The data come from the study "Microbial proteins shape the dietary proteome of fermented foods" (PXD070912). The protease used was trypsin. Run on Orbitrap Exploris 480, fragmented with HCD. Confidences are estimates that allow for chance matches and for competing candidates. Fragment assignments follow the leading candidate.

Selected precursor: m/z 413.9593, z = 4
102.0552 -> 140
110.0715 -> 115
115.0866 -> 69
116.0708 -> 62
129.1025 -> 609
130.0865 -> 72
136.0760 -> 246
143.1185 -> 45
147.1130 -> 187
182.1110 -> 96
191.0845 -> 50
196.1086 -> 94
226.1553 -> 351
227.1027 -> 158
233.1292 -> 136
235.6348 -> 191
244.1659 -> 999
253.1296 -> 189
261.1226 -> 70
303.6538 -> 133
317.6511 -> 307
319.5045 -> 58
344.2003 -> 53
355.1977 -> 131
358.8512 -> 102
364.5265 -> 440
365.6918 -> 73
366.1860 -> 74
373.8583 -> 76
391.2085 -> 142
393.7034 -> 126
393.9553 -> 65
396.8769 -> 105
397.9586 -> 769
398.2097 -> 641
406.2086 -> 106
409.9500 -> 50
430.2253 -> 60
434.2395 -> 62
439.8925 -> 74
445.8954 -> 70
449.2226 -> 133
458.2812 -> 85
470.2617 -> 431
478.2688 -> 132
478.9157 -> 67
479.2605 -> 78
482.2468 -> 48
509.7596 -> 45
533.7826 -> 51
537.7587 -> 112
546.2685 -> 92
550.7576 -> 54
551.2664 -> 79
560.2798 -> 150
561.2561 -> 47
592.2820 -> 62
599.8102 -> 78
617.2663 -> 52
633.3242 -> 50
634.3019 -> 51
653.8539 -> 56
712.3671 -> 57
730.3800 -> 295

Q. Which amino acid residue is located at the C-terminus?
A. Lysine [K].

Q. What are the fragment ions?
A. {"147.1130": "y1", "244.1659": "y2", "470.2617": "y4", "235.6348": "y4^2+", "633.3242": "y5", "730.3800": "y6", "365.6918": "y6^2+", "478.2688": "y8^2+", "599.8102": "y10^2+", "445.8954": "y11^3+", "478.9157": "y12^3+", "592.2820": "b10^2+", "129.1025": "y1-H2O", "130.0865": "y1-NH3", "226.1553": "y2-H2O", "355.1977": "y3-H2O", "712.3671": "y6-H2O", "533.7826": "y9-H2O^2+", "391.2085": "b4-CH4SO", "191.0845": "a2", "397.9586": "p-CH4SO^4+", "102.0552": "Imm-E", "110.0715": "Imm-H", "136.0760": "Imm-Y", "398.2097": "p-CH4SO^4+ 13C"}

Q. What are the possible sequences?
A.
1) M[Oxidation]AVHNEPKPYPEPK - 99%